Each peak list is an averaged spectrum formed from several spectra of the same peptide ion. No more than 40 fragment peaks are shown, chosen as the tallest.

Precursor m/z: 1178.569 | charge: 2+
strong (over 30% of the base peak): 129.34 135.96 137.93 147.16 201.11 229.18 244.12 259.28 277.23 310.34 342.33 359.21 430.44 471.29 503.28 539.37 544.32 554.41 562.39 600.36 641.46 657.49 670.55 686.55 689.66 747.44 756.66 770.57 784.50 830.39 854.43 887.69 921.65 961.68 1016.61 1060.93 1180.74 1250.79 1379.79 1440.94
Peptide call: DIIEM(+15.99)ETEEAYEMVLNAVLK (0.99)
Modifications: oxidation on M5
Elemental formula: C102H166N22O37S2
Calculated monoisotopic mass: 2355.1226 Da
Bond coverage: 14 of 19
Order not fixed by the main ion series: D1-I2, M5-E6, T7-E8, A10-Y11, V18-L19
Peak annotations: {"y1": 147.16, "a2": 201.11, "b2": 229.18, "b3": 342.33, "y3": 359.21, "y4": 430.44, "b4": 471.29, "y5": 544.32, "b5-H2O": 600.36, "y6": 657.49, "b6": 747.44, "y7": 756.66, "b7-H2O": 830.39, "y8": 887.69, "y9": 1016.61, "y11": 1250.79, "y12": 1379.79}

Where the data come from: Sample source (organism): Zea mays. For these spectra the fragmentation method was HCD. Fragment m/z values are accurate only to about 0.5.